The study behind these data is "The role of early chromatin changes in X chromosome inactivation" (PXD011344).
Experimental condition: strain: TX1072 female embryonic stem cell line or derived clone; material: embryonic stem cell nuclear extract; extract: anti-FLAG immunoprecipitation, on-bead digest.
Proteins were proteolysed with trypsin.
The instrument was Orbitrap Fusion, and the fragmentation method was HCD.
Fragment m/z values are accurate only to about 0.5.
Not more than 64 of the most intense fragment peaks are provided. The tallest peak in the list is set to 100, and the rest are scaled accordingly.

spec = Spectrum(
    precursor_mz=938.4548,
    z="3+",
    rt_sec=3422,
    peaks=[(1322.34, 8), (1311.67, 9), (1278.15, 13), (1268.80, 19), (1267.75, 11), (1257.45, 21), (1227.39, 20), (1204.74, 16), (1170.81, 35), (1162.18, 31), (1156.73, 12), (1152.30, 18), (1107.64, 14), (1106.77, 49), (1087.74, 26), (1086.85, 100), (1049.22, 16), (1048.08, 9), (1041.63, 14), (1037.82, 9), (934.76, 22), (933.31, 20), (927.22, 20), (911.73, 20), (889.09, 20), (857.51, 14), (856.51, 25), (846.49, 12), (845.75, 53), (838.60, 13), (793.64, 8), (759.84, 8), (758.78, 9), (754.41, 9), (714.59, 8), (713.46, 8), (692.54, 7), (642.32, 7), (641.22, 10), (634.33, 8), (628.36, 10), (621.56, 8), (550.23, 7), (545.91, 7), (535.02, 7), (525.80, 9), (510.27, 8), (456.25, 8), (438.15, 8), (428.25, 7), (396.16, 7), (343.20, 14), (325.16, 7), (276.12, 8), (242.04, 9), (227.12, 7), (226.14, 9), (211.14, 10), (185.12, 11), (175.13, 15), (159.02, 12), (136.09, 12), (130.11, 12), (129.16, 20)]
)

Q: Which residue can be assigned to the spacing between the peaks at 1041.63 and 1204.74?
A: Peak-to-peak difference 163.11; matches tyrosine (Y), residue mass 163.06.

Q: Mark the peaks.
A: imm(Y) 136.09, b(2) 159.02, y(1) 175.13, y(3)(2+) 185.12, b(3)-H2O 242.04, b(4)-H2O 343.20, b(5)-H2O 456.25, y(14)(2+) 845.75, b(8) 846.49, y(7) 856.51, y(7) M+1 857.51, y(15)(2+) 927.22, y(9) 1041.63, y(17)(2+) 1049.22, y(18)(2+) 1106.77, y(19)(2+) 1170.81, y(10) 1204.74, y(20)(2+) 1227.39, y(21)-H2O(2+) 1268.80

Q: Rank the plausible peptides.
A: SATTLQDEDYMLQIYGKPVYQGHR [secure, 99%]

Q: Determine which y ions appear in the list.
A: y1, y3, y7, y9, y10, y14, y15, y17, y18, y19 and y20.

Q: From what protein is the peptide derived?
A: Protein TALPID3 (Talpid3, E9PV87), residues 635 to 658; the same sequence is also encoded elsewhere (other genes: 1).

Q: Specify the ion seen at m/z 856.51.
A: Ion: y(7). m/z: 856.51. Corresponds to the last 7 residues (PVYQGHR), charge 1+.